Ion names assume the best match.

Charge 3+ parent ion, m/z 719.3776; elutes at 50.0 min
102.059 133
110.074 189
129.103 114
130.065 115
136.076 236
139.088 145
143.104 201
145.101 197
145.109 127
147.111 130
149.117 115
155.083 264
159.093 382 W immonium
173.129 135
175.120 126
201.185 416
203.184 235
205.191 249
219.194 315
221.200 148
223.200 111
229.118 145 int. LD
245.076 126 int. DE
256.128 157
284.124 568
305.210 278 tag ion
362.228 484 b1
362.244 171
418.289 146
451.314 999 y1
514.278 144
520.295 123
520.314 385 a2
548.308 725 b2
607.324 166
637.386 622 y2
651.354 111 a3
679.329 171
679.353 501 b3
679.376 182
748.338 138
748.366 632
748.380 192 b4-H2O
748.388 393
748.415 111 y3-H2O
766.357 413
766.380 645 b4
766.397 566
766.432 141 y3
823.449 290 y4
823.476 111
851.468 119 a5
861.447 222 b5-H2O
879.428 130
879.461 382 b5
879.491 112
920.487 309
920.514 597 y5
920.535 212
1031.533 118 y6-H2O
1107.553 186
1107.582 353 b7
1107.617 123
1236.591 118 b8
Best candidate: [iTRAQ8plex]-GWMSILDEPGEWK[iTRAQ8plex] (0.99)
Molecular formula: C85[13C]14H150N22[15N]2O27S
Calculated monoisotopic mass: 2155.1233 Da
Precursor mass error: -5.7 ppm
Matched intensity: 48%
Bonds covered: 11 of 12
Taxon: Felis catus
Observed mass: 2155.111 Da

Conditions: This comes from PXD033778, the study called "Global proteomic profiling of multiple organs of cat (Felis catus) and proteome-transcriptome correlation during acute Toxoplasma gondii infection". Species of origin: Felis catus. The sample: time: 7 days post-infection. Digestion protease: trypsin. Spectra were acquired on TripleTOF 5600.